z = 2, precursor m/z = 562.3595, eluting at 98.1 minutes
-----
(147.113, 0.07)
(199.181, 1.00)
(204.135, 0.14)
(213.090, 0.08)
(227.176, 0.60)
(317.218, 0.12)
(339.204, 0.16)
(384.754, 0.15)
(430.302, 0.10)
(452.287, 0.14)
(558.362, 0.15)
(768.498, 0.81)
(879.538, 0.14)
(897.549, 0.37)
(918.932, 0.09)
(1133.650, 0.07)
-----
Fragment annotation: 147.11 = y1+ +K, 204.14 = y2+ +G, 317.22 = y3+ +L, 430.30 = y4+ +L, 558.36 = y5+ +Q, 768.50 = y7+ +PI, 384.75 = y7++, 897.55 = y8+ +E, 227.18 = b2+ +LL, 879.54 = y8-H2O+, 199.18 = a2+, 339.20 = int(PIQ), 452.29 = int(PIQL)
Putative IDs:
1. LLEPIQLLGK: 0.99
Chemical formula: C53H94N12O14
Theoretical neutral mass: 1122.7012 Da
Intensity explained: 94%
Bonds covered: 7 of 9
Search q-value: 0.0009
From protein: Small ribosomal subunit protein uS9 (BV898_07818, A0A1W0WS97)
Residues: 56-65
Order not shown by the fragments: P4-I5

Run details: The study's record names Ramazzottius varieornatus and Hypsibius exemplaris. Peptides were produced with trypsin as the protease. Fragment spectra were generated by HCD and measured on Orbitrap Exploris 480.